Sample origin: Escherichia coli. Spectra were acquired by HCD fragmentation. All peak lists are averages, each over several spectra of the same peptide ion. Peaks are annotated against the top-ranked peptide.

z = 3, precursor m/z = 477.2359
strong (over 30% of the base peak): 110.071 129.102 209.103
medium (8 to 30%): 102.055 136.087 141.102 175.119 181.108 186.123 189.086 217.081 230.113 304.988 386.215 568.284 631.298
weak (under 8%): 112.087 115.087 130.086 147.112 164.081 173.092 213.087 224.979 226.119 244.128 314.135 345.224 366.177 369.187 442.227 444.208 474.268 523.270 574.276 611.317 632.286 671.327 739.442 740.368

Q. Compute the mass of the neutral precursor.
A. Take the m/z, subtract 1.00728, multiply what remains by 3, and you get 1428.686 Da.

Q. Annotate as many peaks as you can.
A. E immonium = 102.055; H immonium = 110.071; R-NH3 immonium = 112.087; y1 = 175.119; a2 = 181.108; b2 = 209.103; y3 = 345.224; internal HEV = 366.177; y4 = 474.268; y6 = 740.368

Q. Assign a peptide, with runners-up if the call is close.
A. HAPANAQEHEVAR [very strong, 99%]

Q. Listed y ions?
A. y1, y3, y4 and y6.